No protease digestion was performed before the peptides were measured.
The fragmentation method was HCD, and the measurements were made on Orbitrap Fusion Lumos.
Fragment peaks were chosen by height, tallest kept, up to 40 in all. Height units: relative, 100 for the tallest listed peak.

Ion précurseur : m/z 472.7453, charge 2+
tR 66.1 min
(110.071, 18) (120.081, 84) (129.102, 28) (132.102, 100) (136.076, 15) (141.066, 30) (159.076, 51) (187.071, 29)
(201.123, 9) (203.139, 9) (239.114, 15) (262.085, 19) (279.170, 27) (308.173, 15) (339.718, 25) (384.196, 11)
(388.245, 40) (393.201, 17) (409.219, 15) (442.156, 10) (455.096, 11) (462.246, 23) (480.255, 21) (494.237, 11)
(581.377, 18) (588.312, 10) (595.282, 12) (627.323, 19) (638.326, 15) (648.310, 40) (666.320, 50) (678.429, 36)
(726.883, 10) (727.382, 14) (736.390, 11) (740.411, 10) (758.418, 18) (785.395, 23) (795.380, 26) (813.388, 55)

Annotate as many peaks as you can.
132.102: y1, 120.081: imm F, 813.388: b8, 159.076: a2, 666.320: b7, 648.310: b7-H2O, 187.071: b2, 279.170: y2, 795.380: b8-H2O, 785.395: a8, 758.418: y7, 110.071: imm H, 638.326: a7, 239.114: HT internal, 308.173: GIH internal, 409.219: GIHT internal, 595.282: b6, 494.237: b5, 588.312: y5, 740.411: y7-H2O

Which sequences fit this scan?
1. GEGIHTAFL - near certain, 99%

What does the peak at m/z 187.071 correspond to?
The signal at m/z 187.071 is annotated b2: the first 2 residues (GE), charge 1+.

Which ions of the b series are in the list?
b2, b5, b6, b7 and b8.

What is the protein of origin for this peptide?
Carbamoyl-phosphate synthase [ammonia], mitochondrial (CPS1, P31327), residues 1339 to 1347.